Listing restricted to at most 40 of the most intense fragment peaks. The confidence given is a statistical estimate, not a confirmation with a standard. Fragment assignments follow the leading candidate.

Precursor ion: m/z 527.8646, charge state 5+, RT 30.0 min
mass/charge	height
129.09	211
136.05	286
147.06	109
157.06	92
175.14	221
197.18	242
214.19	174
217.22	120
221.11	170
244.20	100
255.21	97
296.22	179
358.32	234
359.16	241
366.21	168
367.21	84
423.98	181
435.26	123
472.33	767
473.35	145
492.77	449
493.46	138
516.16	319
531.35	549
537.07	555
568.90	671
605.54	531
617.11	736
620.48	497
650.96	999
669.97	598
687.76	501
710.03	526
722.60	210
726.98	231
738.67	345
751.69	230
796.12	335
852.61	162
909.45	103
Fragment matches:
175.14 y(1)
423.98 y(7)(2+)
537.07 y(9)(2+)
605.54 y(10)(2+)
669.97 y(11)(2+)
738.67 y(12)(2+)
492.77 y(12)(3+)
796.12 y(13)(2+)
531.35 y(13)(3+)
852.61 y(14)(2+)
568.90 y(14)(3+)
650.96 y(16)(3+)
722.60 y(18)(3+)
751.69 y(19)(3+)
296.22 b(3)-NH3
366.21 b(4)-H2O
214.19 a(2)
157.06 y(1)-H2O or b(3)(2+)
First choice: QLAASSQDMIDHEHPESTRLTIR
Probability correct: 0.99
Modifications: none
Theoretical neutral mass: 2634.2820 Da
Error: +1.7 ppm
Share of listed intensity explained: 53%
From protein: Spectrin beta chain (Sptbn2, Q68FG2)

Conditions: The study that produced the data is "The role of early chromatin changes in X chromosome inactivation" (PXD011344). The sample was obtained from Mus musculus. Sample details: strain: TX1072 female embryonic stem cell line or derived clone; material: embryonic stem cell nuclear extract; extract: anti-FLAG immunoprecipitation, on-bead digest. Proteolysis: trypsin. Spectra were recorded on Orbitrap Fusion using HCD fragmentation. Expect fragment mass errors of up to 0.5 m/z.